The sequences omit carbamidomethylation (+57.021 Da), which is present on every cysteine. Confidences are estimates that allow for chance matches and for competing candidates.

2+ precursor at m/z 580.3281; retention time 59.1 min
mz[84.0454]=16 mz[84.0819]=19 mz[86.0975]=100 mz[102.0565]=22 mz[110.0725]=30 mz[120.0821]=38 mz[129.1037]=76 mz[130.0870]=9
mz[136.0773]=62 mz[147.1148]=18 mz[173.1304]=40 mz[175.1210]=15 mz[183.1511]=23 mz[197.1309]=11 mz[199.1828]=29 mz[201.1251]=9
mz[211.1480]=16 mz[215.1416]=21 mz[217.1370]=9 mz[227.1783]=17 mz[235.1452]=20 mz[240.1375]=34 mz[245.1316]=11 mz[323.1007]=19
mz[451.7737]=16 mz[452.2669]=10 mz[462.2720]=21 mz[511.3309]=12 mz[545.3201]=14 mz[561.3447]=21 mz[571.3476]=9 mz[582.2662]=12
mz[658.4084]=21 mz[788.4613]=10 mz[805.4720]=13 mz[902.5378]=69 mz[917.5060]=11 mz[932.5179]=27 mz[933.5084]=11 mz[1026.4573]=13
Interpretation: ELENLVSSLR 75%
Annotated peaks:
m/z 84.0454: imm. E-H2O
m/z 86.0975: imm. L/I
m/z 102.0565: a1
m/z 175.1210: y1
m/z 215.1416: a2
m/z 462.2720: y4
m/z 561.3447: y5
m/z 582.2662: b5-NH3
m/z 788.4613: y7
m/z 917.5060: y8

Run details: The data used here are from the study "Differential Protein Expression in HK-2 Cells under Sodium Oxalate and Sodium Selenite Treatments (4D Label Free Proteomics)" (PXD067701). The sample was obtained from Homo sapiens. Protease: trypsin. The measurements used Q Exactive as the mass spectrometer and HCD for fragmentation.